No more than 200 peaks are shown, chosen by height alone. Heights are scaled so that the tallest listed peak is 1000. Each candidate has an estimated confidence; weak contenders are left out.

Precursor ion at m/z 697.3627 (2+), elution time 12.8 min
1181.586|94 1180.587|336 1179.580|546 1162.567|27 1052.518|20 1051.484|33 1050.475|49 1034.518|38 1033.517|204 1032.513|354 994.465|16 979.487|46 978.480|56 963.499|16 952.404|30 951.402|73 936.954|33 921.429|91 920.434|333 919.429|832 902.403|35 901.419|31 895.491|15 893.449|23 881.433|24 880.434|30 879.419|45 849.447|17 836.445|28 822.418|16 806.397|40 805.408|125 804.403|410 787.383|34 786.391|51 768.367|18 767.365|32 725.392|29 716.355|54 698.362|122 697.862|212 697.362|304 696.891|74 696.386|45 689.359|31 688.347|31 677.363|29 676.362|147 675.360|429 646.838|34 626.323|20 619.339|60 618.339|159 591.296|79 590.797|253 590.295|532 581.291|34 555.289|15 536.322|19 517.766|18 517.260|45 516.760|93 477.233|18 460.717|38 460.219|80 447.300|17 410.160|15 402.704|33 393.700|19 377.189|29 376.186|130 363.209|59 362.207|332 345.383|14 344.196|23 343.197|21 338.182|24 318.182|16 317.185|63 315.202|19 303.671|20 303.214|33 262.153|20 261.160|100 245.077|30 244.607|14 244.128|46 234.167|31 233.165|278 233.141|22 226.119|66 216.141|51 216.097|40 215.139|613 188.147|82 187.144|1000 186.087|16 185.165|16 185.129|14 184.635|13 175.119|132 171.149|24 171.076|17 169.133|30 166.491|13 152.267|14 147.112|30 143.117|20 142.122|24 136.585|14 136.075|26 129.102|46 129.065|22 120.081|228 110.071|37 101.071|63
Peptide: TIFIDEGPSMKR (prob. 0.99)
Mods: none
Error: +2.7 ppm
Intensity explained: 83%
Cleavages seen: 9 of 11
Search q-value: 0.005
Measured neutral mass: 1392.711 Da
Order not shown by the fragments: P8-M10
Labelled peaks: {"120.08": "imm F", "175.12": "y(1)", "187.14": "a(2)", "188.15": "a(2) iso1", "215.14": "b(2)", "216.14": "b(2) iso1", "233.17": "IF-CO internal", "234.17": "IF-CO internal iso1", "245.08": "DE internal", "261.16": "IF internal", "303.21": "y(2)", "338.18": "y(6)++", "344.20": "b(3)-H2O", "362.21": "b(3)", "363.21": "b(3) iso1", "376.19": "FID internal", "377.19": "FID internal iso1", "393.70": "y(7)-H2O++", "402.70": "y(7)++", "460.22": "y(8)++", "460.72": "y(8)++ iso1", "516.76": "y(9)++", "517.26": "y(9)++ iso1", "517.77": "y(9)++ iso2", "581.29": "y(10)-H2O++", "590.30": "y(10)++", "590.80": "y(10)++ iso1", "591.30": "y(10)++ iso2", "618.34": "y(5)", "619.34": "y(5) iso1", "646.84": "y(11)++", "675.36": "y(6)", "676.36": "y(6) iso1", "677.36": "y(6) iso2", "697.36": "parent++", "697.86": "parent++ iso1", "698.36": "parent++ iso2", "786.39": "y(7)-H2O", "787.38": "y(7)-NH3", "804.40": "y(7)", "805.41": "y(7) iso1", "901.42": "y(8)-H2O", "902.40": "y(8)-NH3", "919.43": "y(8)", "920.43": "y(8) iso1", "1032.51": "y(9)", "1033.52": "y(9) iso1", "1034.52": "y(9) iso2", "1179.58": "y(10)", "1180.59": "y(10) iso1", "1181.59": "y(10) iso2"}

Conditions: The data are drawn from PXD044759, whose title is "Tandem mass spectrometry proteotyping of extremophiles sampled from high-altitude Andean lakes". Experimental condition: organism: unclassified Chromatiaceae bacterium; strain: isolate SS13; material: cells. Enzymatic digestion was performed using trypsin. Acquired on Q Exactive HF.